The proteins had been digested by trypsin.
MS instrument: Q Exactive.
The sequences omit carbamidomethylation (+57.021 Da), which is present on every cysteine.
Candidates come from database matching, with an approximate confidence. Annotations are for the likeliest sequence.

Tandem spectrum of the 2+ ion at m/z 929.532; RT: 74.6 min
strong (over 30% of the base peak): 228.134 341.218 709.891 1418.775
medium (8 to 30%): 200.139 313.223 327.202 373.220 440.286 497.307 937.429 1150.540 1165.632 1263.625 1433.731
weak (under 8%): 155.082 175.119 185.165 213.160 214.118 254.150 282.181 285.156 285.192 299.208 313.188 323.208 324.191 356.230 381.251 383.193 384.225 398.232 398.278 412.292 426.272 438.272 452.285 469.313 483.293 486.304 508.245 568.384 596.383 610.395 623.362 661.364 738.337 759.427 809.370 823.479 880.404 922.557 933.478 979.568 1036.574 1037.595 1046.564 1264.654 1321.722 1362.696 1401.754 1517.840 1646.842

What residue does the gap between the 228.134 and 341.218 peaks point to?
The two peaks differ by 113.084; this matches leucine or isoleucine (L/I), residue mass 113.084.

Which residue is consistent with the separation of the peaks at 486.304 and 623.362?
The gap amounts to 137.058; the matching residue is histidine (H) at residue mass 137.059.

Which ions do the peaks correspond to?
155.082 [int(PG)], 175.119 [y1], 200.139 [a2], 214.118 [int(GGV)], 228.134 [b2], 254.150 [int(VPG)], 313.223 [a3], 323.208 [b3-18], 324.191 [b3-17], 341.218 [b3], 373.220 [y3], 383.193 [int(PGVE)], 412.292 [a4], 440.286 [b4], 486.304 [y4], 623.362 [y5], 661.364 [y13^2+], 709.891 [y14^2+], 759.427 [y15^2+], 823.479 [y7], 979.568 [y9], 1165.632 [y11], 1321.722 [y13], 1401.754 [y14-17], 1418.775 [y14], 1517.840 [y15]

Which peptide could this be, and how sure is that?
NLLVPGVEGGVTVHIPTR
Posterior probability: 0.99
Apparently also in the isolation window: LVGGVAVINVGAATETEMK, charge 2, m/z 930.00; its peaks: 213.160 [b2], 327.202 [b4], 426.272 [b5], 497.307 [b6], 508.245 [y4], 738.337 [y6], 809.370 [y7], 880.404 [y8], 937.429 [y9], 1150.540 [y11], 1263.625 [y12], 1362.696 [y13], 1433.731 [y14], 1646.842 [y17]